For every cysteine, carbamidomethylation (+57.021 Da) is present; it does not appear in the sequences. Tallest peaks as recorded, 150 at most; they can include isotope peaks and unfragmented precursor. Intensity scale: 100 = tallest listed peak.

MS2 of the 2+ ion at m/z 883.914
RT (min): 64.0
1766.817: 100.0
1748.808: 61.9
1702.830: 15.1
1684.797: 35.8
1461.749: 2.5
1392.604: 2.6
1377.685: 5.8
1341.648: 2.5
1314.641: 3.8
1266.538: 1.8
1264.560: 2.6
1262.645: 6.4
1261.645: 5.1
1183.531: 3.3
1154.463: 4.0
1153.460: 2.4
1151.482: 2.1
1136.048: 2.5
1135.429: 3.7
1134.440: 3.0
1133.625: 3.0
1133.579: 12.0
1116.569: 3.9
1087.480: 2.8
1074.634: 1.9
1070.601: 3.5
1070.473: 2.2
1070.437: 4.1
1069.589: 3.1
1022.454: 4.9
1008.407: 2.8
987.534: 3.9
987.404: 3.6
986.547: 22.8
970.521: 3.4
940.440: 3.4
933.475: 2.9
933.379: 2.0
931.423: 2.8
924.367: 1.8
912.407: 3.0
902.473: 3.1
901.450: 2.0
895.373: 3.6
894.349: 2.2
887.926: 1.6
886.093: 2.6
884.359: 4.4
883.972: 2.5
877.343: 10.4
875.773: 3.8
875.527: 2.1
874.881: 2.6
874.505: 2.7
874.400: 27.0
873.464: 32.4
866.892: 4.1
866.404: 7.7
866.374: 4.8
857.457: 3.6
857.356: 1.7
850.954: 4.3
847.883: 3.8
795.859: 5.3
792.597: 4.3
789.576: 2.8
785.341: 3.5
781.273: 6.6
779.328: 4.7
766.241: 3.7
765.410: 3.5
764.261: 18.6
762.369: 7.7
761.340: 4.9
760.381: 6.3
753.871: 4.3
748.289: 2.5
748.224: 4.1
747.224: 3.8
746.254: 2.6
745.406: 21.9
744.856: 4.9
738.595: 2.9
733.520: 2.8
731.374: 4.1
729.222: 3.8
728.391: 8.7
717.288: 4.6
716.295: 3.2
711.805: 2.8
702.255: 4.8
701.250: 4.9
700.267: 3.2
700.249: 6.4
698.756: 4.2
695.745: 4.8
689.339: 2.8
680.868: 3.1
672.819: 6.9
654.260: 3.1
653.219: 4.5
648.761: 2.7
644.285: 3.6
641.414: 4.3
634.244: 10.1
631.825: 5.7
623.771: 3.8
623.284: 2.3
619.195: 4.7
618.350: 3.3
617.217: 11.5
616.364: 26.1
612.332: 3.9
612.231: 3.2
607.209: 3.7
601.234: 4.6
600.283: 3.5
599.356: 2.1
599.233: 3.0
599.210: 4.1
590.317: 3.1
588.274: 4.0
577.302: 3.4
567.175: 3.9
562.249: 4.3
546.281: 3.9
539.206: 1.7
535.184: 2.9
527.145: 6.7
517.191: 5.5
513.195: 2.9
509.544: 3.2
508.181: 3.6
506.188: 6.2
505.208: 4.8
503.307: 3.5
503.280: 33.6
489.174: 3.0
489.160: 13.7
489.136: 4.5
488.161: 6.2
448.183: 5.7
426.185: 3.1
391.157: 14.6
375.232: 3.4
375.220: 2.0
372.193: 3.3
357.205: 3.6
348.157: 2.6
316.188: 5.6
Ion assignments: 375.220 [y(3)]; 391.157 [b(3)]; 489.160 [b(4)-NH3]; 503.280 [y(4)]; 506.188 [b(4)]; 616.364 [y(5)]; 617.217 [b(5)-NH3]; 634.244 [b(5)]; 745.406 [y(6)]; 762.369 [y(12)^2]; 764.261 [b(6)-NH3]; 781.273 [b(6)]; 873.464 [y(7)]; 877.343 [b(7)-NH3]; 986.547 [y(8)]; 1069.589 [y(9)-CH4SO]; 1070.601 [y(9)-CH4SO M+1]; 1116.569 [y(9)-NH3]; 1133.579 [y(9)]; 1134.440 [b(9)-NH3]; 1261.645 [y(10)]; 1262.645 [y(10) M+1]; 1264.560 [b(10)]; 1392.604 [b(11)]; 1766.817 [prec]
What it could be:
- QDFDQM(+15.99)LQEIQEVK | 99%
Modified residues: oxidation on M6; Formula: C75H119N19O28S; Protein match: Proton-coupled zinc antiporter SLC30A9, mitochondrial (SLC30A9, F1MDV2); Residues: 507-520

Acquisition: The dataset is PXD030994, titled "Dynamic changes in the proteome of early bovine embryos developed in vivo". The sample under study is from Bos taurus. Sample conditions: strain: Holstein (donor dams); material: pooled embryos; setting: developed in vivo; time: 8-12 cell stage. Digestion of the proteins employed trypsin. The measurements were made on timsTOF Pro.